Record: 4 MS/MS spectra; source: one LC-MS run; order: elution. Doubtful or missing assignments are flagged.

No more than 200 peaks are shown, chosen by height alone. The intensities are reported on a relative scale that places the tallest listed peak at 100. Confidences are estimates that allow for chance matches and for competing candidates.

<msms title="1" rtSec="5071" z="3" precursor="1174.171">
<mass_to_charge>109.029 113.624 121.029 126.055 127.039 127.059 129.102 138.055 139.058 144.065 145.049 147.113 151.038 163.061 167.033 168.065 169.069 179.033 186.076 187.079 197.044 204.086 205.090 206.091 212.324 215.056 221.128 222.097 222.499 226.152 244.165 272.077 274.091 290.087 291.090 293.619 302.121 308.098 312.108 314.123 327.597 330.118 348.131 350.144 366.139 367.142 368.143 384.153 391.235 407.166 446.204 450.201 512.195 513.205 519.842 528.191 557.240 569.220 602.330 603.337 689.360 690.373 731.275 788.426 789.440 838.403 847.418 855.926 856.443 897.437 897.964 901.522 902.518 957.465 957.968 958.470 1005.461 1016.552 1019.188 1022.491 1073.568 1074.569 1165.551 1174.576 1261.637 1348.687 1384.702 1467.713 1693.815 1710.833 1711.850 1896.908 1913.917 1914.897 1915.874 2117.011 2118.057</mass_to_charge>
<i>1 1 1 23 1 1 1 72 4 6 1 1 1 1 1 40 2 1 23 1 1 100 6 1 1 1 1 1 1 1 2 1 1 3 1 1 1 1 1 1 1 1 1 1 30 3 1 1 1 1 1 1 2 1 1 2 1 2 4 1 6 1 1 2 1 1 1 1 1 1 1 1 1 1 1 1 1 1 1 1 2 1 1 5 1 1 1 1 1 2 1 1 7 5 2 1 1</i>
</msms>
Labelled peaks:
mz,ion
244.165,y2
602.330,y5
689.360,y6
788.426,y7
901.522,y8
1073.568,y10
1261.637,y12
129.102,y1-18
226.152,y2-18
138.055,HexNAc fragment oxonium
144.065,HexNAc fragment oxonium
168.065,HexNAc-2H2O oxonium
186.076,HexNAc-H2O oxonium
204.086,HexNAc oxonium
366.139,HexHexNAc oxonium
512.195,HexHexNAcFuc oxonium
528.191,Hex2HexNAc oxonium
957.465,Y1(2+)
1710.833,Y0
1913.917,Y1
446.204,internal SPNF
139.058,HexNAc fragment oxonium 13C
169.069,HexNAc-2H2O oxonium 13C
187.079,HexNAc-H2O oxonium 13C
205.090,HexNAc oxonium 13C
206.091,HexNAc oxonium 13C2
367.142,HexHexNAc oxonium 13C
368.143,HexHexNAc oxonium 13C2
603.337,y5 13C
902.518,y8 13C
957.968,Y1(2+) 13C
958.470,Y1(2+) 13C2
1074.569,y10 13C
1711.850,Y0 13C
Leading candidate: TFN[Glycan:HexNAc5Hex4Fuc1]SSTGDIVSPNFPK
Match probability: 90%
Modifications: an N-glycan of composition HexNAc5Hex4Fuc1 on N3; Residues whose order the peaks leave open: T1-S4, S5-T6, G7-D8, P12-F14, P15-K16

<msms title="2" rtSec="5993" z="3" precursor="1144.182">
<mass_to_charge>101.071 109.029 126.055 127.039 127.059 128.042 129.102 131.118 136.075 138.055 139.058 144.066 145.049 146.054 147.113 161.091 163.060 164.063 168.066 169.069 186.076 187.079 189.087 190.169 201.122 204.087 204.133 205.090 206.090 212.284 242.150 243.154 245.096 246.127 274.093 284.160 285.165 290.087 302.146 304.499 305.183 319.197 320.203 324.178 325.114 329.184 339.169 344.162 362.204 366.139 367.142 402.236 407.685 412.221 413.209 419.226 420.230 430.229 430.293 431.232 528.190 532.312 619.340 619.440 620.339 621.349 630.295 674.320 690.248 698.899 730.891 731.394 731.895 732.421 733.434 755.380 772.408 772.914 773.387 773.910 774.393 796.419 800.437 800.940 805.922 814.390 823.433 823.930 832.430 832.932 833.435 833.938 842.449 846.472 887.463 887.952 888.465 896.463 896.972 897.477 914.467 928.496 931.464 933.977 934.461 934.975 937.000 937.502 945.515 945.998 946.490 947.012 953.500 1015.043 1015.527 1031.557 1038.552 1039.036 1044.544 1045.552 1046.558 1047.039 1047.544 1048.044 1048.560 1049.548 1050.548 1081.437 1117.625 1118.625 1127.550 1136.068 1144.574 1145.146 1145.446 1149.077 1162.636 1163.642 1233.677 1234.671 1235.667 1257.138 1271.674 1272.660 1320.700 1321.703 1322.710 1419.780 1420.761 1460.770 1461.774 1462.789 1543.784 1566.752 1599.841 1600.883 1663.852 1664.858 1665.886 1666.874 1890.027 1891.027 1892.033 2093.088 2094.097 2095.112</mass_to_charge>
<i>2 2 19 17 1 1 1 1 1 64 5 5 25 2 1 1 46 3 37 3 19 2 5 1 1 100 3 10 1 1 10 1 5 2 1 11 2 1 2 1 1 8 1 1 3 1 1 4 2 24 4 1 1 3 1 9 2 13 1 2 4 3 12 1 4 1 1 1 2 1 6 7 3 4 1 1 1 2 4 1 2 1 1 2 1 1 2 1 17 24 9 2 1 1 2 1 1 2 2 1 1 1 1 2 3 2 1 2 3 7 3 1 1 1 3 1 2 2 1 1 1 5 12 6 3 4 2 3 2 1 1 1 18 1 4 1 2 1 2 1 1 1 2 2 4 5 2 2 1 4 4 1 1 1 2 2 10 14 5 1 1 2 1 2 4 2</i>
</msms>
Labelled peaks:
mz,ion
204.133,y2
305.183,y3
362.204,y4
419.226,y5
532.312,y6
619.340,y7
732.421,y8
846.472,y9
1117.625,y12
1460.770,y15
730.891,y15(2+)
189.087,b2
430.229,b4
674.320,b6
773.387,b7
931.464,b9
1044.544,b10
1271.674,b12
129.102,y1-18
698.899,y15-64(2+)
284.160,b3-18
412.221,b4-18
796.419,b8-64
161.091,a2
402.236,a4
138.055,HexNAc fragment oxonium
144.066,HexNAc fragment oxonium
168.066,HexNAc-2H2O oxonium
186.076,HexNAc-H2O oxonium
204.087,HexNAc oxonium
366.139,HexHexNAc oxonium
528.190,Hex2HexNAc oxonium
945.515,Y0(2+)
1047.039,Y1(2+)
1890.027,Y0
2093.088,Y1
201.122,internal SL
242.150,internal LQ
245.096,internal PM[Oxidation]
329.184,internal SLQ
344.162,internal PM[Oxidation]V
101.071,Imm-Q
139.058,HexNAc fragment oxonium 13C
169.069,HexNAc-2H2O oxonium 13C
187.079,HexNAc-H2O oxonium 13C
205.090,HexNAc oxonium 13C
243.154,internal LQ 13C
285.165,b3-18 13C
367.142,HexHexNAc oxonium 13C
420.230,y5 13C
431.232,b4 13C
620.339,y7 13C
731.394,y15(2+) 13C
731.895,y15(2+) 13C2
774.393,b7 13C
1045.552,b10 13C
1046.558,b10 13C2
1047.544,Y1(2+) 13C
1048.044,Y1(2+) 13C2
1118.625,y12 13C
1461.774,y15 13C
1462.789,y15 13C2
1891.027,Y0 13C
1892.033,Y0 13C2
Leading candidate: TSLQPM[Oxidation]VSALN[Glycan:HexNAc2Hex7]ISLGGTGK
Match probability: 90%
Modifications: oxidation on M6 and an N-glycan of composition HexNAc2Hex7 on N11; Residues whose order the peaks leave open: T1-S2, L3-Q4, P5-M6, S8-A9, G18-K19

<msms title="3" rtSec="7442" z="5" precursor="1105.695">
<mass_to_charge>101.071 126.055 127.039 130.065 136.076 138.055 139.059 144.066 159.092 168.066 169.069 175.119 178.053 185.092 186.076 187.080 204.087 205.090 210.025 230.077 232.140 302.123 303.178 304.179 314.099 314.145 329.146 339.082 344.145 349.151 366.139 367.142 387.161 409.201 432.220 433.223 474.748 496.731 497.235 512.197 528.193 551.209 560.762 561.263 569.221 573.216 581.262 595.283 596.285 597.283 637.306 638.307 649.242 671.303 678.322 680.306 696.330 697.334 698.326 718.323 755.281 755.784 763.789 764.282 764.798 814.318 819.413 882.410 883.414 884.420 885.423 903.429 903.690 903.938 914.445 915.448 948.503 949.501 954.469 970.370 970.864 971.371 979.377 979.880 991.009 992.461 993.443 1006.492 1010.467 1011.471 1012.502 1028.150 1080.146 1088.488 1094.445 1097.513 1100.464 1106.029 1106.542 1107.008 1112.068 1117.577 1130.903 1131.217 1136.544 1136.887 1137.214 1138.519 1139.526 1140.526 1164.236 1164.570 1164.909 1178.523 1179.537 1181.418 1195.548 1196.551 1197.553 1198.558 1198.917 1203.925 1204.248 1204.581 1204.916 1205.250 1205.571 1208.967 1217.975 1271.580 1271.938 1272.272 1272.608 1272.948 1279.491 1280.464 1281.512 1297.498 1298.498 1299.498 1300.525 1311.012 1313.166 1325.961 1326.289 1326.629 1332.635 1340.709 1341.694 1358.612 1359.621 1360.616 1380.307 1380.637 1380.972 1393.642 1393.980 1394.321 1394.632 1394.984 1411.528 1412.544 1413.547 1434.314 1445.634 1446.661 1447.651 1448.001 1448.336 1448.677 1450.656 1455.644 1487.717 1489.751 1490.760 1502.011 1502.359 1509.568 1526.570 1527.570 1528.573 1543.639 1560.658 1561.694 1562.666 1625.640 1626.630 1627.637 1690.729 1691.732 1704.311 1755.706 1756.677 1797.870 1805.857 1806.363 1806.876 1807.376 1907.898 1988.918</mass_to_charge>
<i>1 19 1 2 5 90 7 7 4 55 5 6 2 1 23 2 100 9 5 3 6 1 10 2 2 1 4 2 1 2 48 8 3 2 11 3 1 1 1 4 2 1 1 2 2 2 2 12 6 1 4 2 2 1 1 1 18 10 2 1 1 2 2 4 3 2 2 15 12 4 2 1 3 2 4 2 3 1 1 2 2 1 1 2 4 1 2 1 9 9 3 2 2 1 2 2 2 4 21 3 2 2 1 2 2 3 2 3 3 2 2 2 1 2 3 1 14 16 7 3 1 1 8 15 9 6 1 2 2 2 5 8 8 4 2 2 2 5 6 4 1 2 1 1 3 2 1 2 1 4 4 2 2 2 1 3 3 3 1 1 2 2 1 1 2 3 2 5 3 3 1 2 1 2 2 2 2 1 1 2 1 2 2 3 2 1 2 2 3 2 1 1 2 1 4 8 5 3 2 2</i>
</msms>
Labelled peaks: no assignments
Leading candidate: unassigned

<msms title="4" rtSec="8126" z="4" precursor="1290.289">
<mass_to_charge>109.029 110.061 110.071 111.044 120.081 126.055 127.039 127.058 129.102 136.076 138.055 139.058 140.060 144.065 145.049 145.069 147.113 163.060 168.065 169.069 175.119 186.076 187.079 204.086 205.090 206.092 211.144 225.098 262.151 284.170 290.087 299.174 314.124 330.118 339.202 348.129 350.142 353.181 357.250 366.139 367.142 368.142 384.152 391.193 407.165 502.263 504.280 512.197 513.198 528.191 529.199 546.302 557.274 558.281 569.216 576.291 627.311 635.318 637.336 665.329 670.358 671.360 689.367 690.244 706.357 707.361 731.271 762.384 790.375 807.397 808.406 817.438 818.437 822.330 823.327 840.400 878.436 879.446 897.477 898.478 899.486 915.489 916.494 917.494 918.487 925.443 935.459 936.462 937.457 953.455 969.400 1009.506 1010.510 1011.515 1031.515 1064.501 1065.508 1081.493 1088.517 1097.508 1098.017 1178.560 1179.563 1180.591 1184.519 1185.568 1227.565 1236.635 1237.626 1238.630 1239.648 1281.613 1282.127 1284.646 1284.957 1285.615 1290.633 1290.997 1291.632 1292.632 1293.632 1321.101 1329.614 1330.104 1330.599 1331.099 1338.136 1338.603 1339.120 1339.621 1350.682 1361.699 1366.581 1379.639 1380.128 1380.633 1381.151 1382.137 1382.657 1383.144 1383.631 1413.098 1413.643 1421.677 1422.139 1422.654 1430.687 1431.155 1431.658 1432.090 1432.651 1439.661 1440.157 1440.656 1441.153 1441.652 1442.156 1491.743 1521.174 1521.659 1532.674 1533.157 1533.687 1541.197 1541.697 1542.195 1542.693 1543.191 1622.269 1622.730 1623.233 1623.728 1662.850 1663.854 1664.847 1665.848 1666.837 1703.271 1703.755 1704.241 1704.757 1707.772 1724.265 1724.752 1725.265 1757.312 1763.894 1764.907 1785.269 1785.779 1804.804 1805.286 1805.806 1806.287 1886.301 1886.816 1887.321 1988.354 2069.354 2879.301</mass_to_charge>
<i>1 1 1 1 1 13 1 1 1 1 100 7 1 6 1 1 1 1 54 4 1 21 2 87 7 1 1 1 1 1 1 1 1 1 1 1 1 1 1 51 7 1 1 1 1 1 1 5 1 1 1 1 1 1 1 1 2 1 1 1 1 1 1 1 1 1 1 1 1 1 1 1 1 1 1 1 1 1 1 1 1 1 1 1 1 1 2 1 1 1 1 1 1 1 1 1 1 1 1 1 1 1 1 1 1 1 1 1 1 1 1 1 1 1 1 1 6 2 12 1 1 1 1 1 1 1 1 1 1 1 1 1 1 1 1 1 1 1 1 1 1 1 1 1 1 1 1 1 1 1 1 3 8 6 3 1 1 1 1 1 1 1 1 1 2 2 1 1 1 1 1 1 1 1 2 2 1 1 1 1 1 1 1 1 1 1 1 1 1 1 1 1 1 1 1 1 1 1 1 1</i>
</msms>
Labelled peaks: no assignments
Leading candidate: unknown

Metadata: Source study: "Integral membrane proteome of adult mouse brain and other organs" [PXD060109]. Species sampled: Mus musculus. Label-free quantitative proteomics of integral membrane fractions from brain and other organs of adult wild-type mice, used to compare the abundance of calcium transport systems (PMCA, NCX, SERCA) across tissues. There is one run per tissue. Enzyme used for proteolysis: trypsin.